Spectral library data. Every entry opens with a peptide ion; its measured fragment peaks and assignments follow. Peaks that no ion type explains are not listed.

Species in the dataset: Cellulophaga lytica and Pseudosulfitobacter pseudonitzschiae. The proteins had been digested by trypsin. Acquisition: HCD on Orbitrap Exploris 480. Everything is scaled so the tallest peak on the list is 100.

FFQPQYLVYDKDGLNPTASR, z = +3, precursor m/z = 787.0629
Masse 101.071 Int. 42 [imm Q] / Masse 120.081 Int. 44 [imm F] / Masse 267.149 Int. 50 [a2] / Masse 295.145 Int. 23 [b2] / Masse 389.182 Int. 17 [int. PQY] / Masse 423.203 Int. 16 [b3] / Masse 502.268 Int. 18 [int. PQYL] / Masse 531.290 Int. 27 [y5] / Masse 601.333 Int. 13 [int. PQYLV] / Masse 645.328 Int. 15 [y6] /
Masse 774.906 Int. 14 [y14++] / Masse 815.439 Int. 21 [y8] / Masse 856.436 Int. 15 [y15++] / Masse 930.464 Int. 17 [y9] / Masse 968.992 Int. 100 [y17++] / Masse 1024.515 Int. 25 [y18-NH3++] / Masse 1058.561 Int. 15 [y10] / Masse 1173.593 Int. 14 [y11] / Masse 1336.646 Int. 25 [y12] / Masse 1435.714 Int. 12 [y13]
P(correct): 0.99

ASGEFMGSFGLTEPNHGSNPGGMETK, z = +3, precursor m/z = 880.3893
Masse 120.081 Int. 18 [imm F] / Masse 131.081 Int. 7 [a2] / Masse 159.077 Int. 12 [b2] / Masse 187.072 Int. 17 [int. GE] / Masse 198.088 Int. 20 [b3-H2O] / Masse 248.161 Int. 17 [y2] / Masse 274.103 Int. 15 [int. SGE] / Masse 277.119 Int. 6 [int. EF] / Masse 317.147 Int. 13 [a4] / Masse 327.130 Int. 8 [b4-H2O] /
Masse 334.140 Int. 17 [int. GEF] / Masse 345.141 Int. 24 [b4] / Masse 421.172 Int. 9 [int. SGEF] / Masse 464.215 Int. 11 [a5] / Masse 474.199 Int. 7 [b5-H2O] / Masse 492.210 Int. 14 [b5] / Masse 547.254 Int. 9 [y5-H2O] / Masse 623.249 Int. 7 [b6] / Masse 663.300 Int. 23 [y13++] / Masse 719.338 Int. 38 [y7] /
Masse 778.346 Int. 16 [y15++] / Masse 834.889 Int. 9 [y16++] / Masse 863.399 Int. 37 [y17++] / Masse 936.933 Int. 30 [y18++] / Masse 977.436 Int. 18 [y10] / Masse 980.448 Int. 21 [y19++] / Masse 999.955 Int. 11 [y20-H2O++] / Masse 1008.961 Int. 100 [y20++] / Masse 1065.481 Int. 8 [y21-H2O++] / Masse 1074.487 Int. 53 [y21++] /
Masse 1114.496 Int. 9 [y11] / Masse 1148.017 Int. 35 [y22++] / Masse 1325.593 Int. 40 [y13] / Masse 1454.637 Int. 7 [y14] / Masse 1555.680 Int. 7 [y15]
P(correct): 0.99

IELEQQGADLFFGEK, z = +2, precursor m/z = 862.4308
Masse 101.071 Int. 11 [imm Q] / Masse 120.081 Int. 13 [imm F] / Masse 129.102 Int. 21 [y1-H2O] / Masse 147.113 Int. 10 [y1] / Masse 215.139 Int. 40 [a2] / Masse 243.134 Int. 100 [b2] / Masse 257.126 Int. 8 [int. QQ] / Masse 333.178 Int. 21 [y3] / Masse 356.218 Int. 28 [b3] / Masse 371.192 Int. 15 [int. LEQ] /
Masse 480.246 Int. 35 [y4] / Masse 485.262 Int. 12 [b4] / Masse 611.301 Int. 17 [y11-H2O++] / Masse 611.793 Int. 8 [y11-NH3++] / Masse 613.314 Int. 8 [b5] / Masse 627.316 Int. 26 [y5] / Masse 740.400 Int. 19 [y6] / Masse 741.386 Int. 16 [b6] / Masse 926.462 Int. 11 [y8] / Masse 983.485 Int. 85 [y9] /
Masse 1093.530 Int. 9 [y10-H2O] / Masse 1094.523 Int. 37 [y10-NH3] / Masse 1111.548 Int. 33 [y10] / Masse 1222.579 Int. 28 [y11-NH3] / Masse 1239.591 Int. 21 [y11] / Masse 1351.630 Int. 8 [y12-NH3] / Masse 1368.636 Int. 23 [y12] / Masse 1481.730 Int. 12 [y13]
P(correct): 0.99

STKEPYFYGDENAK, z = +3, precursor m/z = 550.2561
Masse 120.081 Int. 79 [imm F] / Masse 129.102 Int. 59 [y1-H2O] / Masse 136.076 Int. 100 [imm Y] / Masse 147.113 Int. 8 [y1] / Masse 332.193 Int. 7 [y3] / Masse 398.677 Int. 5 [y7++] / Masse 428.213 Int. 5 [b4-H2O] / Masse 446.224 Int. 10 [b4] / Masse 461.235 Int. 11 [y4] / Masse 518.261 Int. 7 [int. KEPY] /
Masse 543.276 Int. 10 [b5] / Masse 576.262 Int. 9 [y5] / Masse 633.285 Int. 69 [y6] / Masse 678.344 Int. 6 [a6] / Masse 688.330 Int. 7 [b6-H2O] / Masse 706.342 Int. 25 [b6] / Masse 796.348 Int. 44 [y7] / Masse 835.403 Int. 5 [b7-H2O] / Masse 853.411 Int. 16 [b7] / Masse 943.418 Int. 12 [y8]
P(correct): 0.99